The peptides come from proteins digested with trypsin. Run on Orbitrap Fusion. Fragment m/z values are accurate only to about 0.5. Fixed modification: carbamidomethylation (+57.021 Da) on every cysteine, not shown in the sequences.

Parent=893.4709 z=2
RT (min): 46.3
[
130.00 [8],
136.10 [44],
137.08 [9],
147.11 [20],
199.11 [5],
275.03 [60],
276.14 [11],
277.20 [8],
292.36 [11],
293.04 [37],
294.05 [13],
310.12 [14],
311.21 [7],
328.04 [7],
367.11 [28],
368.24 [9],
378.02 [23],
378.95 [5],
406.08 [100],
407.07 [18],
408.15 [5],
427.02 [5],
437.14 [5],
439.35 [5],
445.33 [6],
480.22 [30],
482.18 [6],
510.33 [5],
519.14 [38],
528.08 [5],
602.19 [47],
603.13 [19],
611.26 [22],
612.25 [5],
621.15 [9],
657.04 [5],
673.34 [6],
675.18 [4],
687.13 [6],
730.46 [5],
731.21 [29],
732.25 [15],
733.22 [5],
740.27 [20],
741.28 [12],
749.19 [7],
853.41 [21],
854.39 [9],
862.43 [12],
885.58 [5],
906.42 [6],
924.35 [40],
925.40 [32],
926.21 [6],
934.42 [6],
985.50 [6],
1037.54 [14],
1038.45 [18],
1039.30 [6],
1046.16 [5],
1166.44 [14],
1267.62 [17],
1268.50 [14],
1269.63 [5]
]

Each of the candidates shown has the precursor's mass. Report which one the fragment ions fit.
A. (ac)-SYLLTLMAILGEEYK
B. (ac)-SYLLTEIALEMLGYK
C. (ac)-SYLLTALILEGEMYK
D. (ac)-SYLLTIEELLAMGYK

B = (ac)-SYLLTEIALEMLGYK.

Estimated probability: 0.99
Fragment ions: 406.08 b3+, 275.03 b2-H2O+, 602.19 b5-H2O+, 136.10 imm. Y, 924.35 y8+, 519.14 b4+, 293.04 b2+, 480.22 y4+, 731.21 b6-H2O+, 367.11 y3+, 378.02 a3+, 611.26 y5+, 853.41 y7+, 147.11 y1+, 740.27 y6+, 603.13 b5-H2O+ M+1, 407.07 b3+ M+1, 1267.62 y11+, 732.25 b6-H2O+ M+1, 1268.50 y11+ M+1, 1037.54 y9+, 1166.44 y10+, 310.12 y2+, 862.43 b7+, 741.28 y6+ M+1, 368.24 y3+ M+1, 854.39 y7+ M+1, 130.00 b1+, 749.19 b6+, 906.42 y8-H2O+, 510.33 y9-H2O++, 612.25 y5+ M+1